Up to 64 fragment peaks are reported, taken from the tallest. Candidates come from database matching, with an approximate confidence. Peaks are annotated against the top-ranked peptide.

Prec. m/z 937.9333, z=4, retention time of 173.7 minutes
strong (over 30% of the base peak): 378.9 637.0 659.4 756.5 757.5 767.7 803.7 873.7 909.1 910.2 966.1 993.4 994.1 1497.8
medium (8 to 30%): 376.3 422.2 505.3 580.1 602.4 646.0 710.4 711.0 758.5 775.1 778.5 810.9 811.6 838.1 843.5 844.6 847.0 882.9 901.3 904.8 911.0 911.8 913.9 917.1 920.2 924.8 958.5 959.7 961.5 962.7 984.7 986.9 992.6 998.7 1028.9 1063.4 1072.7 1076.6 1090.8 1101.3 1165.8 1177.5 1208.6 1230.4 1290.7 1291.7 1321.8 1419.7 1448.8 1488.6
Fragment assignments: {"376.3": "y1", "505.3": "y2", "602.4": "y3", "659.4": "y4", "756.5": "y5", "378.9": "y5(2+)", "843.5": "y6", "422.2": "y6(2+)", "958.5": "y7", "580.1": "y9(2+)", "1321.8": "y10", "767.7": "y12(2+)", "993.4": "y16(2+)", "1028.9": "y17(2+)", "1072.7": "y18(2+)", "1101.3": "y19(2+)", "961.5": "b7", "1076.6": "b8", "1177.5": "b9", "1290.7": "b10", "1419.7": "b11", "803.7": "b13(2+)", "966.1": "b16(2+)", "984.7": "y16-H2O(2+)", "873.7": "b15-H2O(2+)", "917.1": "b16-H3PO4(2+)", "1165.8": "y20(2+) or b21-H3PO4(2+)", "913.9": "prec-H3PO4(4+)", "757.5": "y5 M+1", "844.6": "y6 M+1", "1291.7": "b10 M+1"}
Possible identities: {"[+229.1629]-ALSEEMADTLEEGSAS[+79.9663]PTSPDYSLDSPGPEK[+229.1629]": "leaning, 75%", "[+229.1629]-ALSEEMADTLEEGS[+79.9663]ASPTSPDYSLDSPGPEK[+229.1629]": "doubtful, 10%", "[+229.1629]-ALSEEMADTLEEGSASPTS[+79.9663]PDYSLDSPGPEK[+229.1629]": "doubtful, 10%"}
Localization is not certain.
From protein: SAM and SH3 domain-containing protein 3 (SASH3, O75995)
Precursor neutral mass: 3747.704 Da

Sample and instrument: This sample is of Homo sapiens origin. Recorded for this sample: run type: fraction series; strain: Jurkat; material: cells; health: T-cell acute lymphoblastic leukemia cell line; time: 4 hours; tmt channels: vehicle (DMSO) x3, ALV1 1 µM, ALV2 1 µM; fraction: 23. The peptides result from digestion with trypsin. Acquisition: CID on Orbitrap Fusion Lumos. Fragment tolerance: 0.5 m/z.